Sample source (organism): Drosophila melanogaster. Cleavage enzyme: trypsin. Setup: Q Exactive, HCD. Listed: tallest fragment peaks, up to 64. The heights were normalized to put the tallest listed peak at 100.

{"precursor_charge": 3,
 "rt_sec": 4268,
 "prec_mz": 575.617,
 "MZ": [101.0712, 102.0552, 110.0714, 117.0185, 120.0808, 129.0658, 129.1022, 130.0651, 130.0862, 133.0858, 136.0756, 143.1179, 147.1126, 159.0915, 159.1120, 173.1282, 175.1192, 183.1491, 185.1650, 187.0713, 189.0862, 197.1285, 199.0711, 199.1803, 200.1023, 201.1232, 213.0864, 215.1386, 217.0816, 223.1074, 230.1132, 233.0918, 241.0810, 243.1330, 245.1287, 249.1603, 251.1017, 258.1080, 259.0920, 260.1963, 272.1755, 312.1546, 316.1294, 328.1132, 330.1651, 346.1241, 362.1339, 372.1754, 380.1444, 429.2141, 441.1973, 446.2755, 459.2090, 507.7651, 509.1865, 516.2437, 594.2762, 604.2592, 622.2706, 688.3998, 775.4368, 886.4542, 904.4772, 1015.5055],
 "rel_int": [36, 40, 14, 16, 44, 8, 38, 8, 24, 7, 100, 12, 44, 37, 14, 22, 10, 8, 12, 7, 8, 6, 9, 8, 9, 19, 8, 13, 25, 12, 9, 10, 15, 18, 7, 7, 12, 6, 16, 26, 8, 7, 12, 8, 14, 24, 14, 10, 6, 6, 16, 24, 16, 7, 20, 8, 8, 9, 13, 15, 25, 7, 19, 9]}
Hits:
* YSEELAQESLEWIK (confidence 0.99)
Modified residues: none; Calculated mass: 1723.8305 Da; Matched intensity: 78%; Cleavages seen: 10 of 13; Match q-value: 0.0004; Observed mass: 1723.829 Da; Order taken from the database: Y1-S2, A6-Q7, L10-E11
Ions assigned: immonium Q (101.0712) | immonium E (102.0552) | y1-H2O (129.1022) | y1-NH3 (130.0862) | immonium Y (136.0756) | y1 (147.1126) | immonium W (159.0915) | SL-CO internal (173.1282) | SE-CO internal (189.0862) | SE-H2O internal (199.0711) | AQ internal (200.1023) | SL internal (201.1232) | EL-CO internal (215.1386) | SE internal (217.0816) | a2 (223.1074) | QE-CO internal (230.1132) | b2-H2O (233.0918) | EE-H2O internal (241.0810) | EL internal (243.1330) | b2 (251.1017) | QE internal (258.1080) | EE internal (259.0920) | y2 (260.1963) | ESL-H2O internal (312.1546) | EW internal (316.1294) | SEE-H2O internal (328.1132) | ESL internal (330.1651) | SEE internal (346.1241) | b3-H2O (362.1339) | EEL internal (372.1754) | b3 (380.1444) | LEW internal (429.2141) | y3 (446.2755) | SEEL internal (459.2090) | y8-H2O++ (507.7651) | b4 (509.1865) | SLEW internal (516.2437) | a5 (594.2762) | b5-H2O (604.2592) | b5 (622.2706) | y5 (688.3998) | y6 (775.4368) | y7 (904.4772) | y8-NH3 (1015.5055)